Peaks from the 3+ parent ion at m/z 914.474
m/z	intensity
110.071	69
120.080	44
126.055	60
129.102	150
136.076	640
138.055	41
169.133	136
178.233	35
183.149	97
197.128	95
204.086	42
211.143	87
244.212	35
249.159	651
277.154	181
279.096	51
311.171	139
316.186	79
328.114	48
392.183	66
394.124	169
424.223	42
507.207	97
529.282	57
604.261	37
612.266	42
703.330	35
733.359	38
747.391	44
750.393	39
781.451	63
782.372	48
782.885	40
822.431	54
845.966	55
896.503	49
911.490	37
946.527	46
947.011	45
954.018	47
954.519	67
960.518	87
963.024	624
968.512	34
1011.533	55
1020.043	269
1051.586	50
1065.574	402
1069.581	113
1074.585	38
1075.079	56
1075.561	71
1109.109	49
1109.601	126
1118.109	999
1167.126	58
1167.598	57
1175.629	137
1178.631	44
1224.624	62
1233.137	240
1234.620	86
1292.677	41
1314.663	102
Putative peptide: IYDDPVNPHERINIPGYRYLPIS
Estimated probability: 0.99
Other contenders: nothing close
Modified residues: none
Molecular formula: C126H189N33O36
Cleavages seen: 16 of 22
Source protein: Uncharacterized protein LOC103524647 isoform X1 (LOC103524647, A0A1S3DUM4)
Fragment matches:
110.071	69	Imm-H
120.080	44	n/a
126.055	60	n/a
129.102	150	n/a
136.076	640	Imm-Y
138.055	41	n/a
169.133	136	int. PV-CO
178.233	35	n/a
183.149	97	int. IP-CO
197.128	95	int. PV
204.086	42	n/a
211.143	87	int. IP
244.212	35	n/a
249.159	651	a2
277.154	181	b2
279.096	51	int. YD
311.171	139	int. PVN
316.186	79	y3
328.114	48	int. DDP
392.183	66	b3
394.124	169	int. YDD
424.223	42	n/a
507.207	97	b4
529.282	57	n/a
604.261	37	b5
612.266	42	n/a
703.330	35	b6
733.359	38	n/a
747.391	44	int. PHERIN
750.393	39	int. PGYRYL
781.451	63	y13 2+
782.372	48	b13 2+
782.885	40	n/a
822.431	54	n/a
845.966	55	y14 2+
896.503	49	n/a
911.490	37	y7
946.527	46	n/a
947.011	45	n/a
954.018	47	y16-H2O 2+
954.519	67	y16-NH3 2+
960.518	87	n/a
963.024	624	y16 2+
968.512	34	y8
1011.533	55	y17-NH3 2+
1020.043	269	y17 2+
1051.586	50	n/a
1065.574	402	y9
1069.581	113	y18 2+
1074.585	38	n/a
1075.079	56	n/a
1075.561	71	b18 2+
1109.109	49	y19-H2O 2+
1109.601	126	y19-NH3 2+
1118.109	999	y19 2+
1167.126	58	y20-NH3 2+
1167.598	57	n/a
1175.629	137	y20 2+
1178.631	44	n/a
1224.624	62	y21-NH3 2+
1233.137	240	y21 2+
1234.620	86	n/a
1292.677	41	y11
1314.663	102	y22 2+

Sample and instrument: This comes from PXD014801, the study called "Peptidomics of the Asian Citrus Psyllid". Species: Diaphorina citri. Undigested sample; no protease applied. Instrument for these spectra: Orbitrap Fusion Lumos.